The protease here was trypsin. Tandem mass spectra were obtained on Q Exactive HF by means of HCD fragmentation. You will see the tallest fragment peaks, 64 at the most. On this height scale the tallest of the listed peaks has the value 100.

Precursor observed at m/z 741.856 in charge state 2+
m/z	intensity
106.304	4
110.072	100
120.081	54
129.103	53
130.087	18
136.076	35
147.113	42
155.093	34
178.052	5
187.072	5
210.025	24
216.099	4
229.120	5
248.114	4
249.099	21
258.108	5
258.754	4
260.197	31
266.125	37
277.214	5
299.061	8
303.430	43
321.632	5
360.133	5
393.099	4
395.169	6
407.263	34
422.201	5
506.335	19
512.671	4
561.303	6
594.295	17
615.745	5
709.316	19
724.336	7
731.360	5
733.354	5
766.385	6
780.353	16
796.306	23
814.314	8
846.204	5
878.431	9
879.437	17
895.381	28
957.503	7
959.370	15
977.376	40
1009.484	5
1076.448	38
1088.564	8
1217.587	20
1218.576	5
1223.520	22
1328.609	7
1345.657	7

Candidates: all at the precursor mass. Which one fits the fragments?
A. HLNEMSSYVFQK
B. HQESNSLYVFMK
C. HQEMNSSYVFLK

(C)

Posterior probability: 0.99
Assigned peaks: {"y1 +K": 147.113, "y2 +L": 260.197, "y3 +F": 407.263, "y4 +V": 506.335, "y8": 957.503, "y10 +EM": 1217.587, "y11 +Q": 1345.657, "b2 +HQ": 266.125, "b3 +E": 395.169, "b7": 814.314, "b8 +Y": 977.376, "b9 +V": 1076.448, "b10 +F": 1223.520, "y1-H2O": 129.103, "y1-NH3": 130.087, "y11-NH3": 1328.609, "b2-H2O": 248.114, "b2-NH3": 249.099, "b7-H2O": 796.306, "b8-H2O": 959.370, "p-NH3^2": 733.354, "int(QE)": 258.108, "imm(H)": 110.072, "imm(F)": 120.081, "imm(Y)": 136.076}